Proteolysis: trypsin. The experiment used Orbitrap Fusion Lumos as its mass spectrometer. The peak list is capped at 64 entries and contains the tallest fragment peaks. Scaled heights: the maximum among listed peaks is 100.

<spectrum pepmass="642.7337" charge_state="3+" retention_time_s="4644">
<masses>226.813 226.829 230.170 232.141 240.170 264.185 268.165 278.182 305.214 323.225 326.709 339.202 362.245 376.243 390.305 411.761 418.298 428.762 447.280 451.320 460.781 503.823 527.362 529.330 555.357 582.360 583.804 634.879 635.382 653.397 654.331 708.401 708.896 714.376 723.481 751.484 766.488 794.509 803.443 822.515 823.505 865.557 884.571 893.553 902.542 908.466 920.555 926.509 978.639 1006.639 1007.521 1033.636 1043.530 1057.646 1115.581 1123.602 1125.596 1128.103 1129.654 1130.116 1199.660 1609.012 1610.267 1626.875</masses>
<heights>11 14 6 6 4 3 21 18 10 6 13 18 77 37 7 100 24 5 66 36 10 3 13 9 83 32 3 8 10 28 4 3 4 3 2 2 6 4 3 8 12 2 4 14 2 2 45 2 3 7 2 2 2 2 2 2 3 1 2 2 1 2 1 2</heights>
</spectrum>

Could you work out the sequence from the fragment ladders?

From precursor m/z 642.7337 and charge 3+, the neutral mass comes to 1925.179 Da.

The y ions, taken from the C-terminus, build up from water plus a proton (19.018):
y1 451.320: +432.302 = K(+304.21)
y2 582.360: +131.040 = M
y3 653.397: +71.037 = A
y4 766.488: +113.091 = L/I
y5 823.505: +57.017 = G
y6 920.555: +97.050 = P
y7 1033.636: +113.081 = L/I
MH+ exceeds the last y ion by 892.55, corresponding to a gap, not read here

b series | from N-terminus | start H+ (1.007):
b1 418.298: +417.291 = L/I with the terminal +304.21
b2 555.357: +137.059 = H
b4 751.484: +196.127 = possibly P + V (order not shown)
b5 822.515: +71.031 = A
b6 893.553: +71.038 = A
b7 1006.639: +113.086 = L/I

These singly charged ions give only part of the sequence: (tmtpro)-LH[gap 196.127]AALPGLAMK(tmtpro). Leu and Ile weigh the same, so both are written L.

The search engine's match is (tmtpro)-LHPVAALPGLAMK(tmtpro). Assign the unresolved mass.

196.127: PV, 196.121 by calculation
Calculated mass 1925.178 Da; observed 1925.179 Da.

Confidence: 99%
What each peak is: 268.17: int(PVA), 278.18: b2^2+, 305.21: whole tag, 326.71: b3^2+, 339.20: int(PVAA), 376.24: b4^2+, 390.31: a1, 411.76: b5^2+, 418.30: b1, 447.28: b6^2+, 451.32: y1, 460.78: y6^2+, 503.82: b7^2+, 527.36: a2, 555.36: b2, 582.36: y2, 653.40: y3, 723.48: a4, 751.48: b4, 766.49: y4, 822.52: b5, 823.51: y5, 865.56: a6, 893.55: b6, 920.56: y6, 978.64: a7, 1006.64: b7, 1033.64: y7